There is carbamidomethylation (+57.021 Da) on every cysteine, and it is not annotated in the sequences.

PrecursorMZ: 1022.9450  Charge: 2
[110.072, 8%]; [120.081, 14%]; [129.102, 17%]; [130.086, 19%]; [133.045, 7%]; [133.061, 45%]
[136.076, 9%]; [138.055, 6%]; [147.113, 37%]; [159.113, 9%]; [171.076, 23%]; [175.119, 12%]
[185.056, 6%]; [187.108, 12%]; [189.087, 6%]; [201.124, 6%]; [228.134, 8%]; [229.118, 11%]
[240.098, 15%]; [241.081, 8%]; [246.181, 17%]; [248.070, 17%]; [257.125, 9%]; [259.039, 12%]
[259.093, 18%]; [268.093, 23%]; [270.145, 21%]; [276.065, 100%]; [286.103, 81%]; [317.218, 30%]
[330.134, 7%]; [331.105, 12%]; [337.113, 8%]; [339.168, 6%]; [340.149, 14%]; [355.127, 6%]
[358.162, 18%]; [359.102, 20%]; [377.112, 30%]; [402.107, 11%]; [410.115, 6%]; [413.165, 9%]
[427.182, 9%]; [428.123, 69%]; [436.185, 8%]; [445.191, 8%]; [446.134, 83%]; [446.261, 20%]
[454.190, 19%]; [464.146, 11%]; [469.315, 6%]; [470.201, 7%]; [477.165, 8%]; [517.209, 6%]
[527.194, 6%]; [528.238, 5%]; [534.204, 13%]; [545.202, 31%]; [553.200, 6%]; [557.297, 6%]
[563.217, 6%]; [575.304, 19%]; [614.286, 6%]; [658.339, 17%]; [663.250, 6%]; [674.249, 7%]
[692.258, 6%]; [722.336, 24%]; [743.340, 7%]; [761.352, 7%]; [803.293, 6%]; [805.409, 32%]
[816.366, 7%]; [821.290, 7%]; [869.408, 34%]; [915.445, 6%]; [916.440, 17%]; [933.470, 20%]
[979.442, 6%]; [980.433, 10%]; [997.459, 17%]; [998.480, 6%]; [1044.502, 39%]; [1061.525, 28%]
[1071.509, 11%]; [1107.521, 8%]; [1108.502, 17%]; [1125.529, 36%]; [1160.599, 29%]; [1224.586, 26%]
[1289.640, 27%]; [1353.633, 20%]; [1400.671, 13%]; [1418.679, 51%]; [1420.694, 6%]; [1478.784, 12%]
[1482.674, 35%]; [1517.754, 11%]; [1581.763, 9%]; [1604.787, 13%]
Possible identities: {"DCTSVEEVQQFM(ox)EEAVK": "very strong, 99%"}
Modified residues: oxidation on M12
Formula: C84H133N21O34S2
Calculated mass: 2043.8765 Da
Mass error: -0.5 ppm
Matched intensity: 66%
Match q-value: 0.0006
Observed mass: 2043.875 Da
Residues whose order the peaks leave open: D1-C2
Peak labels: 276.07 = b2; 446.13 = b4-H2O; 1418.68 = y12-CH4SO; 147.11 = y1; 1125.53 = y9; 1482.67 = y12; 869.41 = y7; 805.41 = y7-CH4SO; 545.20 = b5-H2O; 377.11 = b3; 317.22 = y3; 1160.60 = y10-CH4SO; 1061.53 = y9-CH4SO; 1289.64 = y11-CH4SO; 1224.59 = y10; 722.34 = y6; 171.08 = internal TS-H2O; 446.26 = y4; 933.47 = y8-CH4SO; 359.10 = b3-H2O; 1353.63 = y11; 575.30 = y5; 130.09 = y1-NH3; 358.16 = internal VEE; 259.09 = internal EE; 129.10 = y1-H2O; 997.46 = y8; 248.07 = a2; 658.34 = y6-CH4SO; 246.18 = y2; 1108.50 = y9-NH3; 120.08 = imm(F); 340.15 = internal VEE-H2O; 1604.79 = y14-CH4SO; 187.11 = internal SV; 229.12 = internal VE; 1517.75 = y13-CH4SO; 464.15 = b4; 980.43 = y8-NH3; 159.11 = internal SV-CO; 257.13 = internal QQ; 1581.76 = y13; 228.13 = internal VQ; 445.19 = internal SVEE; 241.08 = internal EE-H2O; 477.17 = internal M(ox)EEA; 1107.52 = y9-H2O; 674.25 = b6-H2O; 133.05 = imm(C(cam)); 821.29 = b7; 189.09 = internal TS; 201.12 = internal VE-CO; 803.29 = b7-H2O; 563.22 = b5; 553.20 = internal FM(ox)EE; 979.44 = y8-H2O; 557.30 = y5-H2O; 692.26 = b6

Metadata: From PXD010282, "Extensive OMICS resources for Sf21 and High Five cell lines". Species in the dataset: Spodoptera frugiperda and Trichoplusia ni. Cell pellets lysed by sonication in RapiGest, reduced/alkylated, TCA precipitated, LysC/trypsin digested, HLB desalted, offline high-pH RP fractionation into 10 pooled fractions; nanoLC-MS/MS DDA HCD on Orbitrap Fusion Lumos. Conditions of this sample: strain: Sf21; material: cells; extract: tryptic peptides, high pH reversed-phase prefractionated; method: MaxQuant Andromeda peak list, HCD FTMS. Enzymatic digestion was performed using trypsin. These are deconvoluted peaks, so an ion of higher charge, the precursor included, can appear at its 1+ m/z.